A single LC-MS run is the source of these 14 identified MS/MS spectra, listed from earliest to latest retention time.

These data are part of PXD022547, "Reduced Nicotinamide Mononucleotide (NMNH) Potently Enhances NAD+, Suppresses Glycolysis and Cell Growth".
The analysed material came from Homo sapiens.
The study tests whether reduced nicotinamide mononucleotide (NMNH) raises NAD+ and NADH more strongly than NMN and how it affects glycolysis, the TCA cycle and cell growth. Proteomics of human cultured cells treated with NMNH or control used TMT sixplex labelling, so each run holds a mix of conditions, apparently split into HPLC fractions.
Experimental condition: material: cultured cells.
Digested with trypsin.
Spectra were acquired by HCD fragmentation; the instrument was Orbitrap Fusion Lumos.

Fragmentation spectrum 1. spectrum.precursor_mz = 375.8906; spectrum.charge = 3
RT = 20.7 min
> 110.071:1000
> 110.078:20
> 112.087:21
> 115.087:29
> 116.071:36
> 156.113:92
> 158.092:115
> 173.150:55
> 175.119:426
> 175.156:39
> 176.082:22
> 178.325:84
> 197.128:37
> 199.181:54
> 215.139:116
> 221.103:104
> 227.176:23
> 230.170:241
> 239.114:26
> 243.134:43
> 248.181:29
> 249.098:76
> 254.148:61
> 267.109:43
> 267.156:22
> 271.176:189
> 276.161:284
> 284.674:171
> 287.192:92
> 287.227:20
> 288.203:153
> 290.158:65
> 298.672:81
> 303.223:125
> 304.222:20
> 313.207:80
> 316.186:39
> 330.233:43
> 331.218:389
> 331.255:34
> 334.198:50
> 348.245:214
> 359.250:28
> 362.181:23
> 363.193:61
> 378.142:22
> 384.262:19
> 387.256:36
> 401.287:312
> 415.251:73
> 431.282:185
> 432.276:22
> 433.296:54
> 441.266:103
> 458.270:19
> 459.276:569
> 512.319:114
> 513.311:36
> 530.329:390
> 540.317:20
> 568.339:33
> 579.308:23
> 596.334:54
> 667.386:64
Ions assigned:
m/z 110.07: H immonium
m/z 459.28: b2
m/z 175.12: y1
m/z 530.33: y4
m/z 331.22: b1
m/z 401.29: y3
m/z 230.17: tag ion
m/z 271.18: y2-NH3
m/z 431.28: a2
m/z 288.20: y2
m/z 303.22: a1
m/z 215.14: int(EI-CO)
m/z 158.09: y1-NH3
m/z 512.32: y4-H2O
m/z 441.27: b2-H2O
m/z 298.67: b3++
m/z 249.10: int(HE-H2O)
m/z 290.16: b3-NH3++
m/z 667.39: y5
m/z 363.19: b4++
m/z 596.33: b3
m/z 199.18: int(IL-CO)
m/z 334.20: y5++
m/z 267.11: int(HE)
m/z 243.13: int(EI)
m/z 568.34: a3
m/z 239.11: int(HE-CO)
m/z 579.31: b3-NH3
m/z 227.18: int(IL)
m/z 112.09: R-NH3 immonium
m/z 384.26: y3-NH3
Proposed sequence: [TMT6plex]-TQHEILR (99%)

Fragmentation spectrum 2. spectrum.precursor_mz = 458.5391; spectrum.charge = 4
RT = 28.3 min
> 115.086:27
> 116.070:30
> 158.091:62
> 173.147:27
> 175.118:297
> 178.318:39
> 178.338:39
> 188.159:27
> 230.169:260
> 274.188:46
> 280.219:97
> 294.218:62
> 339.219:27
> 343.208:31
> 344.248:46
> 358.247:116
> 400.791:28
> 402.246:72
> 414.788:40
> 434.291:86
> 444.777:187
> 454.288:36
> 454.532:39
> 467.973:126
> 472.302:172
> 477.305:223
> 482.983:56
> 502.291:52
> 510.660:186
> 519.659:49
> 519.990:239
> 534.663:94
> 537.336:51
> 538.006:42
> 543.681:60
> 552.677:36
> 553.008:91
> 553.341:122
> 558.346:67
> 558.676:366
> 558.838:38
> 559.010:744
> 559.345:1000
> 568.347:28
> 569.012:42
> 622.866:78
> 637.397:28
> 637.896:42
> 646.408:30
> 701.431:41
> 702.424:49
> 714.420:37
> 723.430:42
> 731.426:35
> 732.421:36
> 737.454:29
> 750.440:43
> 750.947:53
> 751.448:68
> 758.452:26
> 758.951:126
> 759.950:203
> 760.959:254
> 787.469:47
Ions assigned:
m/z 175.12: y1
m/z 230.17: tag ion
m/z 519.99: b7+++
m/z 477.31: b6+++
m/z 444.78: y5++
m/z 472.30: b4++
m/z 358.25: b2++
m/z 434.29: b5+++
m/z 622.87: y8++
m/z 402.25: y3
m/z 158.09: y1-NH3
m/z 294.22: b1++
m/z 502.29: y6++
m/z 274.19: y2
m/z 414.79: b3++
m/z 558.84: y7++
m/z 454.29: precursor-NH3++++
Proposed sequence: [TMT6plex]-K[TMT6plex]QLDK[TMT6plex]EQVR (99%)

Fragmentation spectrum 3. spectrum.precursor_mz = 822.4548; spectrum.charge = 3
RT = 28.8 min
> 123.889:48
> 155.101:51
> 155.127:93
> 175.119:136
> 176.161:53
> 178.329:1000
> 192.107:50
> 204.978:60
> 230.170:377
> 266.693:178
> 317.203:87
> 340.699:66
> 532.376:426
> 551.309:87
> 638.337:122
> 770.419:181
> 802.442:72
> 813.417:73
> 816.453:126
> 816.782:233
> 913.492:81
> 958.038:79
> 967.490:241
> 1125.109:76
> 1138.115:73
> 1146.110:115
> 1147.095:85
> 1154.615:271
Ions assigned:
m/z 532.38: y2
m/z 230.17: tag ion
m/z 967.49: b13++
m/z 816.78: precursor-NH3+++
m/z 266.69: y2++
m/z 175.12: y1
m/z 816.45: precursor-H2O+++
m/z 638.34: b4
m/z 1146.11: b14++
m/z 317.20: b1
m/z 551.31: b3
m/z 913.49: y5
m/z 958.04: y12++
Proposed sequence: [TMT6plex]-SSFSHYSGLK[TMT6plex]HEDK[TMT6plex]R (90%)

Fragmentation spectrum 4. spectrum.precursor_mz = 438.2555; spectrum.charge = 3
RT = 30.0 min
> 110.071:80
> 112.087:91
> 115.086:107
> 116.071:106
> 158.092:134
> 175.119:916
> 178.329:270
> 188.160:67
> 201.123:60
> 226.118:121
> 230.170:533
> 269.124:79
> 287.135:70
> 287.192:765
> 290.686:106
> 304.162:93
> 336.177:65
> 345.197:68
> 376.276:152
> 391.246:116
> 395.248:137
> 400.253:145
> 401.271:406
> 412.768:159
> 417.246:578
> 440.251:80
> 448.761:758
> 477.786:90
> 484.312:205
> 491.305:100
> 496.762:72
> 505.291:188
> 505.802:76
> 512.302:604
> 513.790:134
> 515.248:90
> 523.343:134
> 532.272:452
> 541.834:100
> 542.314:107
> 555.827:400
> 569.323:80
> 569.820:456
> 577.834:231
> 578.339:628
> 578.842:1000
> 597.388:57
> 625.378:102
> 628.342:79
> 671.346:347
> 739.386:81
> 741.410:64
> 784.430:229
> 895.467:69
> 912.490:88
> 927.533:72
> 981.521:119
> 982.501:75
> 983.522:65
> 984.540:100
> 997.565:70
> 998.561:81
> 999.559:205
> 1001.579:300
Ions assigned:
m/z 175.12: y1
m/z 287.19: b1
m/z 448.76: b6++
m/z 512.30: b3
m/z 417.25: y3
m/z 230.17: tag ion
m/z 569.82: b8++
m/z 532.27: y4
m/z 671.35: y5-NH3
m/z 784.43: y6-NH3
m/z 484.31: a3
m/z 513.79: y8++
m/z 158.09: y1-NH3
m/z 226.12: int(PQ)
m/z 391.25: b5++
m/z 304.16: y2
m/z 112.09: R-NH3 immonium
m/z 515.25: y4-NH3
m/z 912.49: y7-NH3
m/z 440.25: b6-NH3++
m/z 287.14: y2-NH3
m/z 336.18: y5-NH3++
Proposed sequence: [TMT6plex]-GPQIRDLER (99%)

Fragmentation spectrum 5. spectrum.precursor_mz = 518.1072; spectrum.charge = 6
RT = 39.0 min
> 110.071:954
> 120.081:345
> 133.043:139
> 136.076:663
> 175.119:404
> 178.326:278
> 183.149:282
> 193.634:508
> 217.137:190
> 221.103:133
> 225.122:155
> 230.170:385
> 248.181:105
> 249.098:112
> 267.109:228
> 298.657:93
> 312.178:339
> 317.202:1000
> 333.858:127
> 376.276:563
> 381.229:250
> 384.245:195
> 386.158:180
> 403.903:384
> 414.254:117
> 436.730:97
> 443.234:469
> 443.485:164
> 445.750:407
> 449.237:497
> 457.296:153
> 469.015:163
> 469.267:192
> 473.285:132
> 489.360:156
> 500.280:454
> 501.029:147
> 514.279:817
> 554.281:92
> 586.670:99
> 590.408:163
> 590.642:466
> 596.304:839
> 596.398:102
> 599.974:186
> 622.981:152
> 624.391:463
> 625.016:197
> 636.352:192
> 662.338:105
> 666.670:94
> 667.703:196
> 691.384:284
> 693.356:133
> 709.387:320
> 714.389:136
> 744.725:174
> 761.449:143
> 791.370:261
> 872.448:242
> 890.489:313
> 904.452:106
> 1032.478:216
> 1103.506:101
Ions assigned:
m/z 317.20: b1
m/z 110.07: H immonium
m/z 596.30: y4
m/z 514.28: b7++
m/z 136.08: Y immonium
m/z 449.24: y3
m/z 624.39: b4
m/z 445.75: b6++
m/z 175.12: y1
m/z 230.17: tag ion
m/z 120.08: F immonium
m/z 312.18: y2
m/z 709.39: y5
m/z 890.49: b6
m/z 691.38: b14+++
m/z 381.23: b5++
m/z 872.45: y6
m/z 267.11: int(HE)
m/z 1032.48: y7
m/z 625.02: b12+++
m/z 667.70: b13+++
m/z 636.35: int(YK[TMT6plex]D)
m/z 744.73: b15+++
m/z 225.12: y3++
m/z 622.98: y12+++
m/z 761.45: b5
m/z 133.04: C(cam) immonium
m/z 414.25: b2
m/z 249.10: int(HE-H2O)
m/z 596.40: a4
m/z 586.67: b11+++
m/z 436.73: y6++
m/z 298.66: y4++
Proposed sequence: [TMT6plex]-SPPLHEHPLYK[TMT6plex]DQAC[Carbamidomethyl]YIFHHR (99%)

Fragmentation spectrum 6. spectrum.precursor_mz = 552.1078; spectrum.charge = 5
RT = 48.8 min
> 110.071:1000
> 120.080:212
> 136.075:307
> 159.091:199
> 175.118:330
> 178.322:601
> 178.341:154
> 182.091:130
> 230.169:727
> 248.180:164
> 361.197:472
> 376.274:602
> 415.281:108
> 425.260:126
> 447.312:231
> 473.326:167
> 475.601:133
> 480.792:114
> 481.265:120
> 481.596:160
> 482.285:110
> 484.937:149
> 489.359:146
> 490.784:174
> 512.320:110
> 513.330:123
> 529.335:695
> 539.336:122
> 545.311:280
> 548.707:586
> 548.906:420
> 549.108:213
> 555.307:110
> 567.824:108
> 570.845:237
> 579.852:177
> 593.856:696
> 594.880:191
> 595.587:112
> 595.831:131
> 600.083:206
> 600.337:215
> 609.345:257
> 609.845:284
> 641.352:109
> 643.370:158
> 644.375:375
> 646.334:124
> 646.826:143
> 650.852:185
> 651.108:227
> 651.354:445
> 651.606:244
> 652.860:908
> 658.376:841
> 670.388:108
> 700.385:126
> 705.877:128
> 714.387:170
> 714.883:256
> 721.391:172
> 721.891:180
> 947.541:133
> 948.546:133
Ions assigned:
m/z 110.07: H immonium
m/z 652.86: y8++
m/z 658.38: b7++
m/z 230.17: tag ion
m/z 593.86: b6++
m/z 529.34: b5++
m/z 548.71: precursor-NH3^5
m/z 361.20: y2
m/z 548.91: precursor-NH3^5 M+1
m/z 175.12: y1
m/z 609.85: y7++ M+1
m/z 545.31: y6++
m/z 609.35: y7++
m/z 600.34: y7-H2O++
m/z 549.11: precursor-NH3^5 M+2
m/z 159.09: W immonium
m/z 721.89: y9++ M+1
m/z 721.39: y9++
m/z 481.60: y9+++ M+1
m/z 484.94: b8+++
m/z 481.27: y9+++
m/z 480.79: y5++
m/z 415.28: b3++
Proposed sequence: [TMT6plex]-LK[TMT6plex]ELDEEHSQELK[TMT6plex]EWR (99%)

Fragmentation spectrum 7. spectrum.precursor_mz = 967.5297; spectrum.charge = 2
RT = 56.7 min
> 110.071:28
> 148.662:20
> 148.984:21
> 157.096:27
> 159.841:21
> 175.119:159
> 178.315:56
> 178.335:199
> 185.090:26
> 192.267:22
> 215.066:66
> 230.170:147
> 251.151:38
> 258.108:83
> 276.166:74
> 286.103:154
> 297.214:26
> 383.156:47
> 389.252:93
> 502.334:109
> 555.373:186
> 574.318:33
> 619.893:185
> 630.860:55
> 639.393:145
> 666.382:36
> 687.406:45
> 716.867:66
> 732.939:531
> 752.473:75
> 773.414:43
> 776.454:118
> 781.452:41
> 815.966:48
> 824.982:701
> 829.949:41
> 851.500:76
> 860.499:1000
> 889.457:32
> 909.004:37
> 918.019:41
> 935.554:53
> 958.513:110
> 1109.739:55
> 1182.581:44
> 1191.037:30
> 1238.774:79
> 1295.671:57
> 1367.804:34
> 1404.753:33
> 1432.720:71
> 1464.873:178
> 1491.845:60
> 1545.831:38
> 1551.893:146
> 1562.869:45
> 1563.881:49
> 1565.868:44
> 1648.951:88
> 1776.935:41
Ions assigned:
m/z 860.50: y13++
m/z 824.98: y12++
m/z 732.94: y10++
m/z 555.37: y7++
m/z 619.89: y8++
m/z 1464.87: y10
m/z 175.12: y1
m/z 286.10: b3
m/z 230.17: tag ion
m/z 1551.89: y11
m/z 639.39: y5
m/z 776.45: y11++
m/z 502.33: y4
m/z 389.25: y3
m/z 1648.95: y12
m/z 258.11: a3
m/z 1238.77: y8
m/z 851.50: y13-H2O++
m/z 752.47: y6
m/z 276.17: y2
m/z 1432.72: b11
m/z 215.07: b2
m/z 716.87: b11++
m/z 1295.67: b10
m/z 1109.74: y7
m/z 383.16: b4
m/z 1182.58: b9
m/z 773.41: b12++
m/z 918.02: y14++
m/z 829.95: b13++
m/z 251.15: int(LH)
m/z 909.00: y14-H2O++
m/z 110.07: H immonium
m/z 157.10: int(PS-CO)
m/z 185.09: int(PS)
Proposed sequence: [Acetyl]-GDAPSPEEK[TMT6plex]LHLITR (99%)

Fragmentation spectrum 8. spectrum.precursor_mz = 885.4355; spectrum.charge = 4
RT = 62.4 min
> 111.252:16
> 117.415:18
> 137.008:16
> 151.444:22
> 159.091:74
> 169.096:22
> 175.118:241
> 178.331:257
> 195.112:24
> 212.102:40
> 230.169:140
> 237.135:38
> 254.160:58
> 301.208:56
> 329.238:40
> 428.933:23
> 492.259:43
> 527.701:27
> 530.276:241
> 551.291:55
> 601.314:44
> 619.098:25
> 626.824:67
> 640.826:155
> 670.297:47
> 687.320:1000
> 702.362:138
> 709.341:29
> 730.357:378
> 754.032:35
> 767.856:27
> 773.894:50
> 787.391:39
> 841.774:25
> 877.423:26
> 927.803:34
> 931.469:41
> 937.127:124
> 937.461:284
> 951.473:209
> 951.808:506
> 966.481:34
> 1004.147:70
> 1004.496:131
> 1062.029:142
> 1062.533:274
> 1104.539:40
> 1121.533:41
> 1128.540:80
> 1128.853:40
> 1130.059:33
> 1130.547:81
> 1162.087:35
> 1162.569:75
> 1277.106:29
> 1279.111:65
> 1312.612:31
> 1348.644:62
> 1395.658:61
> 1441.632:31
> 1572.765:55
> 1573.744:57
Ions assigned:
m/z 687.32: y5
m/z 951.81: b27+++ M+1
m/z 730.36: b6
m/z 937.46: y26+++ M+1
m/z 175.12: y1
m/z 530.28: b4
m/z 951.47: b27+++
m/z 640.83: b11++
m/z 230.17: tag ion
m/z 702.36: a6
m/z 937.13: y26+++
m/z 159.09: W immonium
m/z 254.16: int(PR)
m/z 301.21: b1
m/z 551.29: int(PRPAE)
m/z 670.30: y5-NH3
m/z 601.31: b5
m/z 492.26: b8++
m/z 1121.53: y21-NH3++
m/z 212.10: int(PN)
m/z 966.48: b8-NH3
m/z 767.86: y13-NH3++
m/z 195.11: int(PP)
m/z 169.10: int(PA)
Proposed sequence: [TMT6plex]-AGGDAEPRPAEPPAWAGGARPGPGVWDPNWDR (90%)

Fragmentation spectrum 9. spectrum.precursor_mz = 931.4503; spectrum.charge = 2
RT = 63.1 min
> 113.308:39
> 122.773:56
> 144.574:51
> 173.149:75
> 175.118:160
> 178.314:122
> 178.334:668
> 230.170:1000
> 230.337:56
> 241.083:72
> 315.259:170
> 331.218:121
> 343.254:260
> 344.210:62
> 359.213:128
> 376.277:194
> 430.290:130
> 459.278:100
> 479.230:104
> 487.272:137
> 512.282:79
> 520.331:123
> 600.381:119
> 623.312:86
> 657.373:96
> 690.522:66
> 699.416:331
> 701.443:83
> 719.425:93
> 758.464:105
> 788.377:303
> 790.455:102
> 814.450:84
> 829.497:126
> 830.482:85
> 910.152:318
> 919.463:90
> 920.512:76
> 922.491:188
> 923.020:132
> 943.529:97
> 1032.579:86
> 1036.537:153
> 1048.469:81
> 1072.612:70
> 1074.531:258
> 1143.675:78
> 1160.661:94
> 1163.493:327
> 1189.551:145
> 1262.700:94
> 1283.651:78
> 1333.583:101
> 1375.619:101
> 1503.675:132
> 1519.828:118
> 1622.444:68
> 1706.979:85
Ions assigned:
m/z 230.17: tag ion
m/z 699.42: y7
m/z 1163.49: b8
m/z 788.38: b5
m/z 1074.53: y10
m/z 175.12: y1
m/z 1189.55: y11
m/z 487.27: b3
m/z 1503.68: y14
m/z 359.21: b1
m/z 331.22: a1
m/z 1375.62: y12
m/z 1333.58: b10
m/z 459.28: a3
m/z 814.45: y8
m/z 1048.47: b7
m/z 512.28: y5-NH3
Proposed sequence: [TMT6plex]-EGAWDMEDVAPTGVR (99%)
Likely also present: [TMT6plex]-ISVATGALEAAQGSK[TMT6plex] [z=2] - y1 376.28, y3 520.33, b5 701.44, y5 719.43, b6 758.46, b7 829.50

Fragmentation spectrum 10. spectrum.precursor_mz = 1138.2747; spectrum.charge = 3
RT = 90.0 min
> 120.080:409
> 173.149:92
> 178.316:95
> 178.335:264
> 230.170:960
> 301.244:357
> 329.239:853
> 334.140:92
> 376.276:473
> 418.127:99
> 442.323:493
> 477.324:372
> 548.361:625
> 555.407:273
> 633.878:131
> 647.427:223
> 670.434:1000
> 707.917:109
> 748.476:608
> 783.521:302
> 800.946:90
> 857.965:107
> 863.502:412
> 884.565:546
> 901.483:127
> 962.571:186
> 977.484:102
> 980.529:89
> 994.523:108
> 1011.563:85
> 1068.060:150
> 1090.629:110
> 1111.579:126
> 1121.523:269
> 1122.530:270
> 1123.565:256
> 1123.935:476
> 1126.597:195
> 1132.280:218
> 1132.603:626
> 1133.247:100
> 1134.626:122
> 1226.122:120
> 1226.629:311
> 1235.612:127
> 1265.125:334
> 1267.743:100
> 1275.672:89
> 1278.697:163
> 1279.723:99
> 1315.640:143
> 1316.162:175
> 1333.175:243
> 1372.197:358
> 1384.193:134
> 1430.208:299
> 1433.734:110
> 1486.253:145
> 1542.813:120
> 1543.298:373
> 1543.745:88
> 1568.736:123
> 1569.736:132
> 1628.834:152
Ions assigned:
m/z 670.43: b4
m/z 230.17: tag ion
m/z 329.24: b1
m/z 1132.60: precursor-NH3+++
m/z 548.36: y3
m/z 748.48: y5
m/z 884.57: b6
m/z 442.32: b2
m/z 376.28: y1
m/z 863.50: y6
m/z 120.08: F immonium
m/z 477.32: y2
m/z 1372.20: y22++
m/z 301.24: a1
m/z 1265.13: y20++
m/z 1226.63: b19++ M+1
m/z 783.52: b5
m/z 555.41: b3
m/z 1333.18: b21++
m/z 647.43: y4
m/z 1132.28: precursor-H2O+++
m/z 962.57: y7
m/z 1068.06: b16++
m/z 1486.25: y24++
m/z 901.48: b14++
m/z 1111.58: b17++
m/z 1226.12: b19++
m/z 1090.63: y8
m/z 707.92: b10++
m/z 994.52: b15++
m/z 857.97: b13++
m/z 800.95: b12++
m/z 1275.67: b20++
Proposed sequence: [TMT6plex]-VILDLTPNYRGENSWFSTQVDTVATK[TMT6plex] (99%)

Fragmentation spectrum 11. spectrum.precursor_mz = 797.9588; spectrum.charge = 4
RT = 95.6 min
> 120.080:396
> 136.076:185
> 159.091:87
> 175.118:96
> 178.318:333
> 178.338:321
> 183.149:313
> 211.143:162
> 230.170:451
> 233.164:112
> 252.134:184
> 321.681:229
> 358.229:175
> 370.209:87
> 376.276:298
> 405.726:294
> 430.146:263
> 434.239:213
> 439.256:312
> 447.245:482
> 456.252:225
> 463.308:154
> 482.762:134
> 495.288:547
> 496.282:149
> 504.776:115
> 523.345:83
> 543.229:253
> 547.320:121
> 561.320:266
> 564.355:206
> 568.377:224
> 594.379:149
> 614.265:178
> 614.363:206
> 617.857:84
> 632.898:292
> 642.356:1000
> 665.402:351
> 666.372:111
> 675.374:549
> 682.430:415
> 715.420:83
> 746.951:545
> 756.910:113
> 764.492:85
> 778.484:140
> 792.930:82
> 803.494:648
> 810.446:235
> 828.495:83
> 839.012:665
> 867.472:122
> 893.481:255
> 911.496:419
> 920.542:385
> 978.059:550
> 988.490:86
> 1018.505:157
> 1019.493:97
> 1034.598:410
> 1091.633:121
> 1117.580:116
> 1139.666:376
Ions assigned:
m/z 642.36: b3
m/z 839.01: y11++
m/z 803.49: y10++
m/z 978.06: y13++
m/z 675.37: b10++
m/z 495.29: b2
m/z 746.95: y9++
m/z 447.25: b6-H2O++
m/z 230.17: tag ion
m/z 911.50: b6
m/z 682.43: y8++
m/z 1034.60: y14++
m/z 120.08: F immonium
m/z 920.54: y12++
m/z 1139.67: y16++
m/z 665.40: y4
m/z 183.15: int(PL-CO)
m/z 439.26: int(PLLD)
m/z 376.28: y1
m/z 405.73: b5++
m/z 632.90: y7++
m/z 561.32: b8++
m/z 893.48: b6-H2O
m/z 810.45: b5
m/z 321.68: b3++
m/z 456.25: b6++
m/z 568.38: y6++
m/z 614.36: a3
m/z 564.36: y3
m/z 136.08: Y immonium
m/z 358.23: b1
m/z 211.14: int(PL)
m/z 463.31: y2
m/z 778.48: y5
m/z 504.78: b7++
m/z 756.91: b11++
m/z 666.37: b10-H2O++
m/z 370.21: b4++
m/z 617.86: b9++
m/z 715.42: int(EVEK[TMT6plex])
Proposed sequence: [TMT6plex]-QHFPATPLLDYALEVEK[TMT6plex]ITTSK[TMT6plex] (99%)

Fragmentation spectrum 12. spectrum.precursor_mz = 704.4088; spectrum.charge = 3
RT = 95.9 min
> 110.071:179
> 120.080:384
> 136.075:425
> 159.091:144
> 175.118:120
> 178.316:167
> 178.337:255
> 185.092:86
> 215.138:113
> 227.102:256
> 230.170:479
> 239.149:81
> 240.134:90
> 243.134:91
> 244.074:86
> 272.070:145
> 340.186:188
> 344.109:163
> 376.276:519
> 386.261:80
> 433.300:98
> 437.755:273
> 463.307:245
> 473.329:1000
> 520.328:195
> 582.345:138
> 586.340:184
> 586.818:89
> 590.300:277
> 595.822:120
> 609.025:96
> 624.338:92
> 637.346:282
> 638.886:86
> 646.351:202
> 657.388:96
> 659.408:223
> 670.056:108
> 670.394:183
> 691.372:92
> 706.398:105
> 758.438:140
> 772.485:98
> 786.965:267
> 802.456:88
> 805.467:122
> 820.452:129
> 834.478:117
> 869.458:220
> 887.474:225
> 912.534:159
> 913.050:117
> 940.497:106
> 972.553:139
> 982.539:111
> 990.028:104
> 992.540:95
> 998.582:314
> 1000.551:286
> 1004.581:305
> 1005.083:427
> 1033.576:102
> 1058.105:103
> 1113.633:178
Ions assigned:
m/z 473.33: y2
m/z 376.28: y1
m/z 230.17: tag ion
m/z 998.58: y6
m/z 1000.55: b8
m/z 590.30: b4
m/z 887.47: b7
m/z 659.41: y3
m/z 869.46: b7-H2O
m/z 340.19: int(ELP)
m/z 1113.63: b9
m/z 159.09: W immonium
m/z 972.55: a8
m/z 982.54: b8-H2O
m/z 772.49: y4
Proposed sequence: [TMT6plex]-SGSELPSILPEIWPK[TMT6plex] (99%)

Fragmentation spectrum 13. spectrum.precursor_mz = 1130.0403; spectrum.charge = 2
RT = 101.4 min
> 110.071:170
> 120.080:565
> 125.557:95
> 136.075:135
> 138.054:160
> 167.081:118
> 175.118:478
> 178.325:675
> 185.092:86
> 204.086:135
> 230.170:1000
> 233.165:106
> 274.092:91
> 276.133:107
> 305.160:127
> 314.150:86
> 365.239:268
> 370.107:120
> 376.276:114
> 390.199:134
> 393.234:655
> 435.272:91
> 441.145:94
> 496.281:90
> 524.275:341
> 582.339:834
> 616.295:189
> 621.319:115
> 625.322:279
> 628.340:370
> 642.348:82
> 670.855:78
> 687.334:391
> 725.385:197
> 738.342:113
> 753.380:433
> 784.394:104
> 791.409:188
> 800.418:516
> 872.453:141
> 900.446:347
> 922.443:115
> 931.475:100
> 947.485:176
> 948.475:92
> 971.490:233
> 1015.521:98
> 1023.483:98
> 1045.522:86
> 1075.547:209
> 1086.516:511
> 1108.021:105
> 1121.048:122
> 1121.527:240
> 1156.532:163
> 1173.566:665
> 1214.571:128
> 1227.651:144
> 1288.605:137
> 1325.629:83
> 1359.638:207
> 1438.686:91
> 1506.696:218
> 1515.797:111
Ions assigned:
m/z 230.17: tag ion
m/z 582.34: y4
m/z 1173.57: y9
m/z 393.23: b1
m/z 120.08: F immonium
m/z 1086.52: b7
m/z 175.12: y1
m/z 753.38: b4
m/z 900.45: b5
m/z 524.28: b2
m/z 625.32: b3
m/z 365.24: a1
m/z 1121.53: precursor-NH3++
m/z 971.49: b6
m/z 1506.70: y12
m/z 1359.64: y11
m/z 725.39: a4
m/z 1156.53: y9-NH3
m/z 872.45: a5
m/z 1288.61: y10
m/z 136.08: Y immonium
m/z 1214.57: b8
m/z 305.16: y2-NH3
m/z 1121.05: precursor-H2O++
m/z 276.13: int(QF)
m/z 784.39: y6
m/z 931.48: y7
m/z 435.27: y3
m/z 496.28: a2
m/z 1045.52: y8
Proposed sequence: [TMT6plex]-YMTQFADQNFSDFLFR (99%)

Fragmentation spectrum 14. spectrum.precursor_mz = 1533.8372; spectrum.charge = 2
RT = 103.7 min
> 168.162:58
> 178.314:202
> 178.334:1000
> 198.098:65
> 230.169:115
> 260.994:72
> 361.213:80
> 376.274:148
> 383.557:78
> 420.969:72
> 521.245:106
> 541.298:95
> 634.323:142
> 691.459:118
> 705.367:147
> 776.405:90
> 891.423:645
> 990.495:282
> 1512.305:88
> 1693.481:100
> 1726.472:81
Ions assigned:
m/z 891.42: b6
m/z 990.50: b7
m/z 376.27: y1
m/z 705.37: b4
m/z 634.32: b3
m/z 691.46: y4
m/z 521.25: b2
m/z 776.41: b5
m/z 361.21: b1
Proposed sequence: [TMT6plex]-MC[Carbamidomethyl]LAADVPLIESGTAGYLGQVTTIK[TMT6plex] (90%)